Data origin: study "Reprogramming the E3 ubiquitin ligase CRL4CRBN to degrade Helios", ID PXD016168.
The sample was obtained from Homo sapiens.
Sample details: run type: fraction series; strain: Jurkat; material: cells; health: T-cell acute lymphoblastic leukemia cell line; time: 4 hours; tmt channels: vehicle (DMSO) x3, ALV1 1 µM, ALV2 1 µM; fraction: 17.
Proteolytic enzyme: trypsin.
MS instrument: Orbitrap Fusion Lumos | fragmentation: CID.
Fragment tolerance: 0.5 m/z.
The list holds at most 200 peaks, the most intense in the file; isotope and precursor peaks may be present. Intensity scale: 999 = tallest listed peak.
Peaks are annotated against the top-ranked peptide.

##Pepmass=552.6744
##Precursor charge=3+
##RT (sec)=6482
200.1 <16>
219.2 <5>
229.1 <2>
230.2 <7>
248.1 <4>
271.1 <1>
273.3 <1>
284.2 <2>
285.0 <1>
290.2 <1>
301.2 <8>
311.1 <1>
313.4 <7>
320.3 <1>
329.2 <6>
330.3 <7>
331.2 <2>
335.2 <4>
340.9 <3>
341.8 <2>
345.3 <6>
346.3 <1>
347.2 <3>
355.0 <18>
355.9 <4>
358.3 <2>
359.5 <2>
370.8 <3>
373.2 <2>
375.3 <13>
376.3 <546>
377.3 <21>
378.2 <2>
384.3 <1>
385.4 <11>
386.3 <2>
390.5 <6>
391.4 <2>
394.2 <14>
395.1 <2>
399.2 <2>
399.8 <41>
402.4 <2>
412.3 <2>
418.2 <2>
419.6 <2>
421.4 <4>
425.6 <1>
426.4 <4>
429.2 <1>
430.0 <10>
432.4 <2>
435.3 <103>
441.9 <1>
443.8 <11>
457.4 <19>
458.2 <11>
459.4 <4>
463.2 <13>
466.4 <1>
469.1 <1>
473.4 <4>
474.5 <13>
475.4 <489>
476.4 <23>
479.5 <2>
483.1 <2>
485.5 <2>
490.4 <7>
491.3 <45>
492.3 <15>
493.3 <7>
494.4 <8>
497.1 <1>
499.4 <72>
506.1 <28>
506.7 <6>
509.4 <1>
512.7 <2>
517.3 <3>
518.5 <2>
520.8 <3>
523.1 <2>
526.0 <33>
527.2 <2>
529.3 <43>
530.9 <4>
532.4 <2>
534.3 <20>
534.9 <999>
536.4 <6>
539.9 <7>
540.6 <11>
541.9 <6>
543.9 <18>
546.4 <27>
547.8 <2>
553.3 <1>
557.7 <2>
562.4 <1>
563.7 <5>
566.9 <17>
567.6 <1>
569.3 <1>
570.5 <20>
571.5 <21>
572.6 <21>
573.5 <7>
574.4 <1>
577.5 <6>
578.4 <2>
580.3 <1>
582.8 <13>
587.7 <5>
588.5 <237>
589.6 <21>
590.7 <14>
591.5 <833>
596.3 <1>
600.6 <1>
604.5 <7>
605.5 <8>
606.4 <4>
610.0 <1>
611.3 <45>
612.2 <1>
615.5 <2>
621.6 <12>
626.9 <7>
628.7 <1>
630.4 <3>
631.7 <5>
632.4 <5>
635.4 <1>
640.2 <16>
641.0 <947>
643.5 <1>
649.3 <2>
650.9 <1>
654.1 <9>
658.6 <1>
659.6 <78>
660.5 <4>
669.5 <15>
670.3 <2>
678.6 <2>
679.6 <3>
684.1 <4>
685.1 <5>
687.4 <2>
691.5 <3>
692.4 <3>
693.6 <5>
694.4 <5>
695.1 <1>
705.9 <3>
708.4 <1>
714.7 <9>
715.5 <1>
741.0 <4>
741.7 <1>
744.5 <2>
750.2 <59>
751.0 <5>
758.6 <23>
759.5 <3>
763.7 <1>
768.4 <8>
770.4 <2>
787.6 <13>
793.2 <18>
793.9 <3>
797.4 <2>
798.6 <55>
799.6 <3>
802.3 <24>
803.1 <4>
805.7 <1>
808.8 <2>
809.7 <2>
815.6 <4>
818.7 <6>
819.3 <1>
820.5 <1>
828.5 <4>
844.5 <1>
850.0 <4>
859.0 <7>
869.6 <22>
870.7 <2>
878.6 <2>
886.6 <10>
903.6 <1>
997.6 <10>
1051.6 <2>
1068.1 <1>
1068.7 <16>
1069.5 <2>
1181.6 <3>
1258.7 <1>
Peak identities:
376.3: y1 +K[TMT6plex]
475.4: y2 +V
588.5: y3 +L
659.6: y4 +A
798.6: b6
399.8: b6(2+)
869.6: b7 +A
435.3: b7(2+)
499.4: b8(2+) +Q
534.9: b9(2+) +A
591.5: b10(2+) +L
641.0: b11(2+) +V
571.5: y3-NH3
526.0: b9-H2O(2+)
377.3: y1 13C
476.4: y2 13C
589.6: y3 13C
660.5: y4 13C
799.6: b6 13C
870.7: b7 13C
Match: [TMT6plex]-ATGPLEAQALVK[TMT6plex] - 99%
Calculated monoisotopic mass: 1655.0024 Da
Precursor error: -0.6 ppm
Matched intensity: 80%
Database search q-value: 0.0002
From protein: Protein TMED8 (TMED8, Q6PL24)
Organism: Homo sapiens
Observed mass: 1655.001 Da